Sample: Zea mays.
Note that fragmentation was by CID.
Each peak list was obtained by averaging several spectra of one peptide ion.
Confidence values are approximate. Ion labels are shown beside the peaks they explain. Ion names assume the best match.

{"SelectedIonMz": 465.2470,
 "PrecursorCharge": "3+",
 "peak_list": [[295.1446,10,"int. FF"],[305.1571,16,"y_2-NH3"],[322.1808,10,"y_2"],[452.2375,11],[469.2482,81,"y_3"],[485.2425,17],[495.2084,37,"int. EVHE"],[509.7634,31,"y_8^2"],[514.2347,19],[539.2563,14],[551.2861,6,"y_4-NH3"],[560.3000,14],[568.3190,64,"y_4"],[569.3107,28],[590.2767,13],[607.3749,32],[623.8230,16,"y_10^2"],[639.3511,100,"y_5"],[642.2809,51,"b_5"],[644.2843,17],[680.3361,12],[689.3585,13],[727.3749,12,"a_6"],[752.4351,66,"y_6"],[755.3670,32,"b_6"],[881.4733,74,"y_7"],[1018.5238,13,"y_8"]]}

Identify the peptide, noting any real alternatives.
FEVHELAVFFR
Reliability: confident, 99%

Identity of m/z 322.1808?
m/z 322.1808 is identified as y_2, representing the last 2 residues (FR), charge 1+.

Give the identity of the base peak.
The ion y_5 gives the peak at m/z 639.3511; it corresponds to the last 5 residues (AVFFR), charge 1+.

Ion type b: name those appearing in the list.
b5 and b6.

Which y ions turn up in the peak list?
y2, y3, y4, y5, y6, y7, y8 and y10.